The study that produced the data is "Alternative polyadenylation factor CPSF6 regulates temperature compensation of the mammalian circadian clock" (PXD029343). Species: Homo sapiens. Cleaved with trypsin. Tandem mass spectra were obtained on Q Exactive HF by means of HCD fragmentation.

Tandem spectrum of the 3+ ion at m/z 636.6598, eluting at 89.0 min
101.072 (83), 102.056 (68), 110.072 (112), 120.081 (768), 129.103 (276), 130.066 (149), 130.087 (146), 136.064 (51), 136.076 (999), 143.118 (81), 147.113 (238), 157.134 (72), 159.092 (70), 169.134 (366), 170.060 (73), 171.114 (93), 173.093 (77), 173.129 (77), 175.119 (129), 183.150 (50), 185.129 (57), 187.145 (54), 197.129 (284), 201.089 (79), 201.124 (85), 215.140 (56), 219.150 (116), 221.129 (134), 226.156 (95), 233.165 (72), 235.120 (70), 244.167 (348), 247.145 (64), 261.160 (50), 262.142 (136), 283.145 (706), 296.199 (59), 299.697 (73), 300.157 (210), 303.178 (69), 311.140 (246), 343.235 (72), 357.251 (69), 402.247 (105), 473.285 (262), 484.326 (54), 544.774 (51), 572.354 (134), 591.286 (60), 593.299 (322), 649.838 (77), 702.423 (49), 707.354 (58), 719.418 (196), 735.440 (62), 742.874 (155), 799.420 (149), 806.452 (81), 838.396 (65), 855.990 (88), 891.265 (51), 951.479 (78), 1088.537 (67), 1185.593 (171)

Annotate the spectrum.
147.113 [y1], 262.142 [y2], 838.396 [y7], 951.479 [y8], 1088.537 [y9], 544.774 [y9²⁺], 1185.593 [y10], 593.299 [y10²⁺], 649.838 [y11²⁺], 707.354 [y12²⁺], 742.874 [y13²⁺], 799.420 [y14²⁺], 311.140 [b2], 129.103 [y1-H2O], 130.087 [y1-NH3], 283.145 [a2], 157.134 [int. IA-CO], 185.129 [int. IA], 219.150 [int. FV-CO], 233.165 [int. FI-CO], 235.120 [int. PH], 247.145 [int. FV], 261.160 [int. FI], 300.157 [int. IAD], 591.286 [int. PHLQD], 101.072 [imm(Q)], 110.072 [imm(H)], 120.081 [imm(F)], 136.076 [imm(Y)]

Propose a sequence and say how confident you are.
YFIADLPHLQDSFVDK
Certainty: confident, 99%

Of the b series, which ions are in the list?
b2.

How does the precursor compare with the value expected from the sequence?
m/z calculated: 636.6561. Resulting error: +5.8 ppm.

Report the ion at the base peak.
m/z 136.076, ion imm(Y), the immonium ion of tyrosine.